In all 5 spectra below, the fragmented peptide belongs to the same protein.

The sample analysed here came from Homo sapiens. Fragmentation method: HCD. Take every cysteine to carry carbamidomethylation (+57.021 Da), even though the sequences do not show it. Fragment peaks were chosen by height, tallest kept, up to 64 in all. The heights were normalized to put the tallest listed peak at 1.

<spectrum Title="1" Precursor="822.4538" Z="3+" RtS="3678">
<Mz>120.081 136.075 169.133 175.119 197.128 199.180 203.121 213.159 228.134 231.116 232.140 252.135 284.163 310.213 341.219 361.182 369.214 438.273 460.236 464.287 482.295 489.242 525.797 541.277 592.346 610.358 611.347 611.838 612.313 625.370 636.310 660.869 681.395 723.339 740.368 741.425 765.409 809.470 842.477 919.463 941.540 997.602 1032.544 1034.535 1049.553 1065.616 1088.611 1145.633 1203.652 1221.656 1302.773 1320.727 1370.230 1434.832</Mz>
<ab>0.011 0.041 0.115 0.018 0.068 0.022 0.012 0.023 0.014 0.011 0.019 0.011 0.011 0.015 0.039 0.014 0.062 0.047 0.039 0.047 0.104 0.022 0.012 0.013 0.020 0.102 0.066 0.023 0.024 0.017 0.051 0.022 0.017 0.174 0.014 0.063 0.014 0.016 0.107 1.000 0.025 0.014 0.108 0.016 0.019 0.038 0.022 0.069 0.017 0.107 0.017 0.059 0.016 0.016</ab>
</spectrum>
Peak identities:
| m/z | ion |
|---|---|
| 175.12 | y1 +R |
| 232.14 | y2 +G |
| 361.18 | y3 +E |
| 489.24 | y4 +Q |
| 636.31 | y5 +F |
| 723.34 | y6 +S |
| 919.46 | y8 +PV |
| 460.24 | y8^2 |
| 1032.54 | y9 +L |
| 1145.63 | y10 +L |
| 369.21 | b4 |
| 482.30 | b5 +L |
| 610.36 | b6 +Q |
| 681.40 | b7 +A |
| 1221.66 | b14 |
| 1320.73 | b15 +V |
| 252.14 | b3-H2O |
| 464.29 | b5-H2O |
| 592.35 | b6-H2O |
| 1203.65 | b14-H2O |
| 341.22 | a4 |
| 169.13 | internal PV-CO |
| 197.13 | internal PV |
| 213.16 | internal VL |
| 228.13 | internal GGL |
| 284.16 | internal PVS |
| 310.21 | internal PVL |
| 438.27 | internal PVLQ |
| 120.08 | immonium F |
Interpretation: ATPVLQAQGGLGGAVLLPVSFQEGR
Est. probability: 99%
Alternatives: none found

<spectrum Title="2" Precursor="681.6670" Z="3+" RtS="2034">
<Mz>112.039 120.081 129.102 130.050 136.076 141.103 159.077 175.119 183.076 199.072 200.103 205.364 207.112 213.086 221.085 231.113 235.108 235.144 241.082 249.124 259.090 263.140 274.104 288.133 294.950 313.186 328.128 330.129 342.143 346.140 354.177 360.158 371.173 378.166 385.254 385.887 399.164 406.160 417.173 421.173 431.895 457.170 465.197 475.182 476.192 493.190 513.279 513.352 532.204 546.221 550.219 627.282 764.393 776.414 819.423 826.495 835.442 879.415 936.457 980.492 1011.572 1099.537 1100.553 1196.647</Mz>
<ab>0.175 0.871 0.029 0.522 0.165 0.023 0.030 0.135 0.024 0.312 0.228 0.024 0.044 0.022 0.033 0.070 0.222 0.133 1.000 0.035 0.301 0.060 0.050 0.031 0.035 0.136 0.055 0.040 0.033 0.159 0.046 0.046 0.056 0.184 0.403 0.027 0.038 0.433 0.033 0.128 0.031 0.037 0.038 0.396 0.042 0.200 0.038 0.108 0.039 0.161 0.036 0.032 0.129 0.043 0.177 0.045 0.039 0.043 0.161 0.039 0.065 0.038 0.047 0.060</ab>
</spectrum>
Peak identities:
| m/z | ion |
|---|---|
| 175.12 | y1 +R |
| 385.25 | y3 +PL |
| 513.35 | y4 +K |
| 826.50 | y7 +GQQ |
| 1011.57 | y9 +GQ |
| 1196.65 | y11 +GQ |
| 819.42 | y16^2 |
| 130.05 | b1 +(ac)-S |
| 259.09 | b2 +E |
| 406.16 | b3 +F |
| 493.19 | b4 +S |
| 241.08 | b2-H2O |
| 475.18 | b4-H2O |
| 546.22 | b5-H2O |
| 378.17 | a3 |
| 465.20 | a4 |
| 159.08 | internal SA |
| 207.11 | internal FS-CO |
| 213.09 | internal DP |
| 235.11 | internal FS |
| 274.10 | internal SAD |
| 354.18 | internal PAGQ |
| 421.17 | internal FSAD |
| 120.08 | immonium F |
Interpretation: (ac)-SEFSADPAGQGQGQQKPLR
Est. probability: 99%
Alternatives: none found

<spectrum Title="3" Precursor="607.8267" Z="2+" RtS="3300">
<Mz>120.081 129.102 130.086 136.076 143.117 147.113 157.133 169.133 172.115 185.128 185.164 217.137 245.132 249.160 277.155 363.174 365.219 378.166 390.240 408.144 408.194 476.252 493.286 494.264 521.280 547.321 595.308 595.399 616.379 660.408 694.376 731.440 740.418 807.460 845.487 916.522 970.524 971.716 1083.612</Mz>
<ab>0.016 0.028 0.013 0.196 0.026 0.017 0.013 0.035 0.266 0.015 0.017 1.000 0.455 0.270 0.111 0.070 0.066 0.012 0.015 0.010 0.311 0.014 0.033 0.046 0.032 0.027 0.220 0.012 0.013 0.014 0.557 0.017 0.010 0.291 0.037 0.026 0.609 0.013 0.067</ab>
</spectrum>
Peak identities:
| m/z | ion |
|---|---|
| 147.11 | y1 +K |
| 365.22 | y3 +FA |
| 494.26 | y4 +E |
| 595.31 | y5 +T |
| 694.38 | y6 +V |
| 807.46 | y7 +I |
| 970.52 | y8 +Y |
| 1083.61 | y9 +L |
| 245.13 | b2 +ML |
| 408.19 | b3 +Y |
| 521.28 | b4 +I |
| 129.10 | y1-H2O |
| 130.09 | y1-NH3 |
| 476.25 | y4-H2O |
| 217.14 | a2 |
| 493.29 | a4 |
| 249.16 | internal LY-CO |
| 277.16 | internal LY |
| 378.17 | internal TEF |
| 390.24 | internal LYI |
| 120.08 | immonium F |
| 136.08 | immonium Y |
Interpretation: MLYIVTEFAK
Est. probability: 99%
Alternatives: none found

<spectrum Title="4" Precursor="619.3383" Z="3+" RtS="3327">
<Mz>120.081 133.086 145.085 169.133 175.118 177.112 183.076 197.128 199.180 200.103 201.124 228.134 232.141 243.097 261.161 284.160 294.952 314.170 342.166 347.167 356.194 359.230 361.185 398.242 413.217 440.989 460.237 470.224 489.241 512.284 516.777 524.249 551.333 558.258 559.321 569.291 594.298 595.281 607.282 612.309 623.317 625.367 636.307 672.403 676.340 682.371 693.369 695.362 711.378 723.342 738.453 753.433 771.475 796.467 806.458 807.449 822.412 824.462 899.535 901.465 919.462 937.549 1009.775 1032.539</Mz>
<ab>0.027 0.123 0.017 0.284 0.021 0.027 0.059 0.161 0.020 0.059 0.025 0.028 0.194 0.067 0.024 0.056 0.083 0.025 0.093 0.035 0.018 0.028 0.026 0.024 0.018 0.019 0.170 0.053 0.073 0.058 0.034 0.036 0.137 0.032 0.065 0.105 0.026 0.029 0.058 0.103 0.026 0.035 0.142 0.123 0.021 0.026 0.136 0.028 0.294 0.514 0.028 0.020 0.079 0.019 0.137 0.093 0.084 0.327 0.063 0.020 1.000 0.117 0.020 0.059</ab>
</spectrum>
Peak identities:
| m/z | ion |
|---|---|
| 175.12 | y1 +R |
| 232.14 | y2 +G |
| 361.19 | y3 +E |
| 489.24 | y4 +Q |
| 636.31 | y5 +F |
| 723.34 | y6 +S |
| 822.41 | y7 +V |
| 919.46 | y8 +P |
| 460.24 | y8^2 |
| 1032.54 | y9 +L |
| 516.78 | y9^2 |
| 200.10 | b2 +AQ |
| 612.31 | b8 |
| 711.38 | b9 +V |
| 824.46 | b10 +L |
| 937.55 | b11 +L |
| 183.08 | b2-NH3 |
| 524.25 | b7-NH3 |
| 594.30 | b8-H2O |
| 595.28 | b8-NH3 |
| 693.37 | b9-H2O |
| 806.46 | b10-H2O |
| 796.47 | a10 |
| 169.13 | internal PV-CO |
| 197.13 | internal PV |
| 228.13 | internal GGL |
| 284.16 | internal PVS |
| 356.19 | internal QGGL |
| 120.08 | immonium F |
Interpretation: AQGGLGGAVLLPVSFQEGR
Est. probability: 99%
Alternatives: none found

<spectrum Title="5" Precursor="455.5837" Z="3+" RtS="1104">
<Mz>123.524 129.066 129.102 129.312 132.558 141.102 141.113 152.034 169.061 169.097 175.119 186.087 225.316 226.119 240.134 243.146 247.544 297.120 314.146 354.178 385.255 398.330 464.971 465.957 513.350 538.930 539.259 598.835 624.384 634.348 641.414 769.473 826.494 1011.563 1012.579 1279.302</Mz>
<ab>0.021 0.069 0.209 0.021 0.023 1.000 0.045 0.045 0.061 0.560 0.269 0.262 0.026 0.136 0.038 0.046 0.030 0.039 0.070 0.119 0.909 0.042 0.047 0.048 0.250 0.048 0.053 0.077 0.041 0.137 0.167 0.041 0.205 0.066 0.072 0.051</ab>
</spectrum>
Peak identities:
| m/z | ion |
|---|---|
| 175.12 | y1 +R |
| 385.26 | y3 +PL |
| 513.35 | y4 +K |
| 641.41 | y5 +Q |
| 769.47 | y6 +Q |
| 826.49 | y7 +G |
| 1011.56 | y9 +GQ |
| 598.84 | y11^2 +GQ |
| 634.35 | y12^2 +A |
| 169.10 | b2 +PA |
| 226.12 | b3 +G |
| 354.18 | b4 +Q |
| 539.26 | b6 +GQ |
| 624.38 | y5-NH3 |
| 141.10 | a2 |
| 129.07 | internal AG |
| 186.09 | internal GQ |
| 314.15 | internal QGQ |
Interpretation: PAGQGQGQQKPLR
Est. probability: 99%
Alternatives: none found

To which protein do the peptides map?
Serine/threonine-protein kinase SIK1 (SIK1, P57059).

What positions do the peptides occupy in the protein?
SEFSADPAGQGQGQQKPLR (5-23), PAGQGQGQQKPLR (11-23), MLYIVTEFAK (98-107), ATPVLQAQGGLGGAVLLPVSFQEGR (548-572), AQGGLGGAVLLPVSFQEGR (554-572).

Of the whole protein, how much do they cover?
7% coverage, from 54 of 783 residues.